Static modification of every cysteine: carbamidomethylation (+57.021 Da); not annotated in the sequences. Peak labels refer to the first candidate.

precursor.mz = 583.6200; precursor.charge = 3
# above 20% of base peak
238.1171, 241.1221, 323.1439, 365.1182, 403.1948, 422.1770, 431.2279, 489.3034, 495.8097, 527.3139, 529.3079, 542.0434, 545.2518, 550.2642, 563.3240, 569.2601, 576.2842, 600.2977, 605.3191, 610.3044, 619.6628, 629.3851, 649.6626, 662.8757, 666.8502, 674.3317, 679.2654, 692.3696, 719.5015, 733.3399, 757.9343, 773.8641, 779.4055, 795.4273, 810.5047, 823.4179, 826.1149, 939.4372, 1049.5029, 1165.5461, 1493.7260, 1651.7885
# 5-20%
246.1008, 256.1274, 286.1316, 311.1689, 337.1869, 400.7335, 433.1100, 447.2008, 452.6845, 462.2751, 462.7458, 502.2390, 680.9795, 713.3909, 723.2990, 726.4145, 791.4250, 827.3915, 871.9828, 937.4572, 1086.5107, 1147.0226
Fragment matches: 238.1171 is b3-H2O; 256.1274 is b3; 403.1948 is b4; 550.2642 is b5; 563.3240 is y4; 600.2977 is y9(2+); 692.3696 is y5; 773.8641 is y12-H2O(2+); 779.4055 is y6; 939.4372 is y7; 1086.5107 is y8; 1493.7260 is y11; 1651.7885 is y13
Peptide call: PSAFFLFCSEYRPK (0.99)
Modified residues: only the fixed ones; Calculated mass: 1747.8392 Da; Bond coverage: 9 of 13; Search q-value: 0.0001; Protein's organism: Mus musculus; Measured neutral mass: 1747.838 Da; Specificity: one end was not made by the enzyme; Order not shown by the fragments: S2-A3, Y11-K14

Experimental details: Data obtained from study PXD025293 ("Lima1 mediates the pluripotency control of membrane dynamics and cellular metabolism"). Source organism: Mus musculus. Conditions of this sample: treatment: proximity-dependent biotinylation of Lima1 interactors; extract: anti-biotin antibody enrichment of biotinylated peptides. Peptides were generated by digestion with trypsin. The instrument used was timsTOF Pro. The software merged each recognised isotope cluster into one peak at charge 1.